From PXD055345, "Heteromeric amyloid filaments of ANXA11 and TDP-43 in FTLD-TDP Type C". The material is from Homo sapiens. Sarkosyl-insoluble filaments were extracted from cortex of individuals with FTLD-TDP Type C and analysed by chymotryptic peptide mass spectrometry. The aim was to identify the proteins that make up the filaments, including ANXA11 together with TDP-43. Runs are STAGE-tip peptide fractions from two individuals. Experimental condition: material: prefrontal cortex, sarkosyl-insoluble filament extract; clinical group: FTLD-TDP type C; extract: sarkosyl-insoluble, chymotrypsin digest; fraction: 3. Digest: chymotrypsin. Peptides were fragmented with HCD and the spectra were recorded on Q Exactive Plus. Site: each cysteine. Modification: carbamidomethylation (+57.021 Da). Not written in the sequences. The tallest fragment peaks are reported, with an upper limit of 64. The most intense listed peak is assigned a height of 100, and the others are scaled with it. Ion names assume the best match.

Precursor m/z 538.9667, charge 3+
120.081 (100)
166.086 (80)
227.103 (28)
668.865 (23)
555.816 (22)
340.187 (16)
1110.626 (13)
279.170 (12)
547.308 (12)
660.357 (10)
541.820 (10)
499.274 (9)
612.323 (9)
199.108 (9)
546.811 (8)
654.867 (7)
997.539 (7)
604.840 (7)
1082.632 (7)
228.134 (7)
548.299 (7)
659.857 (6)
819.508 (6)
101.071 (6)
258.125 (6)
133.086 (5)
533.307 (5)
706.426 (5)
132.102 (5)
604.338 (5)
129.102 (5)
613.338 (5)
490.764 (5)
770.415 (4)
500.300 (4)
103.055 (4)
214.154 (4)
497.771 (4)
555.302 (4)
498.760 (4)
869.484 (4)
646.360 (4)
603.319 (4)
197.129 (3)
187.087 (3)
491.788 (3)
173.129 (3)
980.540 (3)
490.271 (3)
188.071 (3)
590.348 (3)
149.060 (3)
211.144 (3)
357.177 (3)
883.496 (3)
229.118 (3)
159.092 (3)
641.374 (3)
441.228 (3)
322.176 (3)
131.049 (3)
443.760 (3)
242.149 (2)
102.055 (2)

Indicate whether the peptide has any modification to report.
No modifications to list.

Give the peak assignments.
166.086 y1, 279.170 y2, 641.374 b5, 770.415 b6, 869.484 b7, 997.539 b8, 499.274 b8++, 1110.626 b9, 555.816 b9++, 604.338 b10++, 668.865 b11++, 490.271 b8-H2O++, 490.764 b8-NH3++, 546.811 b9-H2O++, 547.308 b9-NH3++, 659.857 b11-H2O++, 660.357 b11-NH3++, 101.071 a1, 1082.632 a9, 199.108 PE-CO internal, 211.144 LP internal, 214.154 QL-CO internal, 227.103 PE internal, 228.134 VQ internal, 229.118 VE internal, 242.149 QL internal, 322.176 LPE-H2O internal, 340.187 LPE internal, 357.177 EVQ internal, 102.055 immonium E, 120.081 immonium F, 604.840 b10++ isotope

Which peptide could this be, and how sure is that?
QREKVEVQLPELF - 99%